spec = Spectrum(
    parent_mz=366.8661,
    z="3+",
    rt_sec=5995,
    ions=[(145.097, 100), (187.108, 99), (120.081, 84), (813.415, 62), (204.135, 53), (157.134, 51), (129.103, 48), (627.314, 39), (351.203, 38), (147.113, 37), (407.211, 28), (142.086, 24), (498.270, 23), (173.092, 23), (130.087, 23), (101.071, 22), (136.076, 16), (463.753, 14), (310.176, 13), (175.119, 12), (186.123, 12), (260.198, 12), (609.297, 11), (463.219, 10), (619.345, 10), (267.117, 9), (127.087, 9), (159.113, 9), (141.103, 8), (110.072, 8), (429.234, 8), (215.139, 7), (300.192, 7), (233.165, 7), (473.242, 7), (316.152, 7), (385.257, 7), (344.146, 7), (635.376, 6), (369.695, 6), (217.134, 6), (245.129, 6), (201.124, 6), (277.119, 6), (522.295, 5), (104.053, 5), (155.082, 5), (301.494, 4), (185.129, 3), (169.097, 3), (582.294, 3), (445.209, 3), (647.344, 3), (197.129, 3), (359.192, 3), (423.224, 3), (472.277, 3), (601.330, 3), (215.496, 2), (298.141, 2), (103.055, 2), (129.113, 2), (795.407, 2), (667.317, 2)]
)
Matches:
* TAIK(cm)EFFGK | leaning
Explained peaks:
* 120.081 = Imm-F
* 129.103 = y1-H2O
* 130.087 = y1-NH3
* 145.097 = a2
* 147.113 = y1
* 155.082 = b2-H2O
* 157.134 = int AI-CO
* 173.092 = b2
* 185.129 = int AI
* 186.123 = y2-H2O
* 187.108 = y2-NH3
* 204.135 = y2
* 277.119 = int EF
* 298.141 = int K(cm)E-H2O
* 300.192 = int IK(cm)
* 316.152 = int K(cm)E
* 351.203 = y3
* 407.211 = y6++
* 429.234 = int IK(cm)E
* 445.209 = int K(cm)EF-H2O
* 463.219 = int K(cm)EF
* 463.753 = y7++
* 472.277 = b4
* 498.270 = y4
* 609.297 = y5-H2O
* 627.314 = y5
* 795.407 = y6-H2O
* 813.415 = y6

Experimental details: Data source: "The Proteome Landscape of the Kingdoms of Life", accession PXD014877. Sample conditions: organism: Gallus gallus; fraction: high-pH fraction 7. The digestion used trypsin. Spectra were acquired by HCD fragmentation; the instrument was Q Exactive.